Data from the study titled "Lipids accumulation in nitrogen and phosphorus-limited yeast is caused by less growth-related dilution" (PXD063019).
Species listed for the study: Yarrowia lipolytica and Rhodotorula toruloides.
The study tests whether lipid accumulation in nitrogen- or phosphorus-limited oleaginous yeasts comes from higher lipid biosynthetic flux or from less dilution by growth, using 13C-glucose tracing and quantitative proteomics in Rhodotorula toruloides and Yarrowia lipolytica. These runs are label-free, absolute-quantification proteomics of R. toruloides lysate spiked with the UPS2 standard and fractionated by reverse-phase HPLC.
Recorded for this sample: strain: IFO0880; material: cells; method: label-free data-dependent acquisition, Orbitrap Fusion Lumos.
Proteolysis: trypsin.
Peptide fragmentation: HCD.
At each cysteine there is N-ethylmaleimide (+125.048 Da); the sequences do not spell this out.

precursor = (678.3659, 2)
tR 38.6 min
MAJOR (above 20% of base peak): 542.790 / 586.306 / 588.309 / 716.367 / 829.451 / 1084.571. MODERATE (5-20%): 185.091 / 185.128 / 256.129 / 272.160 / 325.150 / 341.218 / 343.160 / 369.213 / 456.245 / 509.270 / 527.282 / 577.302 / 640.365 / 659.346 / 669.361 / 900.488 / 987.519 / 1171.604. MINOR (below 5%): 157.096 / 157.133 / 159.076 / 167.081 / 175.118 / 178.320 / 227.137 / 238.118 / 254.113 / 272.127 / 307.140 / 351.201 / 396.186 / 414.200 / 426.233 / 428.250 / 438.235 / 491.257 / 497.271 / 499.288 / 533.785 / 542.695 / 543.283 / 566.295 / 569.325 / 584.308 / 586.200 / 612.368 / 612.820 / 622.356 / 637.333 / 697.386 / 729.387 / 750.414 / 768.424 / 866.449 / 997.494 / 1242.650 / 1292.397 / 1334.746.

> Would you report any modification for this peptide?
No, nothing to report.

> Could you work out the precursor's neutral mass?
A neutral mass of 1354.717 Da follows from (m/z − 1.00728) × 2.

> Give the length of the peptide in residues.
The peptide has 15 residues.

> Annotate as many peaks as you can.
m/z 175.118: y1 +R
m/z 491.257: y5
m/z 588.309: y6 +P
m/z 659.346: y7 +A
m/z 716.367: y8 +G
m/z 829.451: y9 +I
m/z 900.488: y10 +A
m/z 987.519: y11 +S
m/z 1084.571: y12 +P
m/z 542.790: y12^2
m/z 1171.604: y13 +S
m/z 586.306: y13^2
m/z 1242.650: y14 +A
m/z 185.128: b2 +LA
m/z 272.160: b3 +S
m/z 369.213: b4 +P
m/z 456.245: b5 +S
m/z 527.282: b6 +A
m/z 640.365: b7 +I
m/z 697.386: b8 +G
m/z 768.424: b9 +A
m/z 533.785: y12-18^2
m/z 577.302: y13-18^2
m/z 612.820: y14-18^2
m/z 351.201: b4-18
m/z 438.235: b5-18
m/z 509.270: b6-18
m/z 622.356: b7-18
m/z 750.414: b9-18
m/z 157.133: a2
m/z 341.218: a4
m/z 428.250: a5
m/z 499.288: a6
m/z 612.368: a7
m/z 669.361: prec-18^2
m/z 157.096: int(SP-28)
m/z 159.076: int(AS)
m/z 167.081: int(SP-18)
m/z 185.091: int(SP)
m/z 238.118: int(ASP-18)
m/z 256.129: int(ASP)
m/z 343.160: int(ASPS)
m/z 414.200: int(PSSAA)
m/z 426.233: int(PSAIG)
m/z 497.271: int(PSAIGA)

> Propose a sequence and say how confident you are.
LASPSAIGAPSSAAR
Match confidence: 99%

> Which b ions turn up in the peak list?
b2, b3, b4, b5, b6, b7, b8 and b9.

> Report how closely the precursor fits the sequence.
The calculated m/z comes out at 678.3675, for an error of -2.4 ppm.

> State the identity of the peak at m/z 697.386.
m/z 697.386 is assigned as b8, that is, the first 8 residues (LASPSAIG), charge 1+.